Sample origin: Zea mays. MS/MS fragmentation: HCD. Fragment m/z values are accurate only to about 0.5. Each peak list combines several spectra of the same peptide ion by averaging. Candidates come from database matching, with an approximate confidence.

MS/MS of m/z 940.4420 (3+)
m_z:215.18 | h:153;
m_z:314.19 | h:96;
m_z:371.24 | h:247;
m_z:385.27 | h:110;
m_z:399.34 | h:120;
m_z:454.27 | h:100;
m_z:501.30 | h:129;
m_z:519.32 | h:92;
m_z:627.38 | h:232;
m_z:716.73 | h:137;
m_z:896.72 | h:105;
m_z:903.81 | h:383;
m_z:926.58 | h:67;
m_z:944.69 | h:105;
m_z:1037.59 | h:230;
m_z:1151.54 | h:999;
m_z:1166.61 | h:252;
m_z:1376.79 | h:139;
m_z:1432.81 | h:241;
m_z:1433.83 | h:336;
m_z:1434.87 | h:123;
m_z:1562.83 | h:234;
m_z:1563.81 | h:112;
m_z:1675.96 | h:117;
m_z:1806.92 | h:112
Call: GTDDEPGEIVMIEGPIHSSN[Deamidated]VMLYSK
Chance of being right: 90%
Modifications: deamidation on N20
Molecular formula: C121H191N29O44S2
Explained intensity: 64%
Peaks accounted for:
1151.54 y21 2+
903.81 y16 2+
1433.83 y13
1166.61 y10
371.24 b4-H2O
1562.83 y14
1376.79 y12
1434.87 y13 iso1
1675.96 y15
1806.92 y16
1563.81 y14 iso1
944.69 y17-H2O 2+